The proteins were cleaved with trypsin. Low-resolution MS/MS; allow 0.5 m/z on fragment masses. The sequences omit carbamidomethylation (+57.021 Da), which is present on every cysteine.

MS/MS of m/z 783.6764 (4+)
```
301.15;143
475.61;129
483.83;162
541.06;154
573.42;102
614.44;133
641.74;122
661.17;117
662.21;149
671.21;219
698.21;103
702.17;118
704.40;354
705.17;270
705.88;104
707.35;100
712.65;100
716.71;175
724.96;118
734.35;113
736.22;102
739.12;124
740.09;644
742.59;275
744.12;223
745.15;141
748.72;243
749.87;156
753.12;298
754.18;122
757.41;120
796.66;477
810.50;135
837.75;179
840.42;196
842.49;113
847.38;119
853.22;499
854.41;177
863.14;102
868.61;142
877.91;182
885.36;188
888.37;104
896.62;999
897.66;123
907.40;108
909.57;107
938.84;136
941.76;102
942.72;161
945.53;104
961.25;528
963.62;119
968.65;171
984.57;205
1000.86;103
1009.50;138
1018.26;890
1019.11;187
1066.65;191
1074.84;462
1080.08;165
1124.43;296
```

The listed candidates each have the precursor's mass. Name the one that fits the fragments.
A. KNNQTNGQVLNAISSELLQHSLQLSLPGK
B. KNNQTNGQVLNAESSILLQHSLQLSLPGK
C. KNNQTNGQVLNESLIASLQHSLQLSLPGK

Best fit: C
Matched b and y fragment ions: 21 for A, 20 for B and 25 for C.

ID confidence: confident
Marked peaks:
301.15	y3
614.44	y6
742.59	y7
942.72	y9
661.17	y12(2+)
704.40	y13(2+)
740.09	y14(2+)
796.66	y15(2+)
853.22	y16(2+)
896.62	y17(2+)
961.25	y18(2+)
1018.26	y19(2+)
1074.84	y20(2+)
1124.43	y21(2+)
757.41	b7
885.36	b8
984.57	b9
863.14	b16(2+)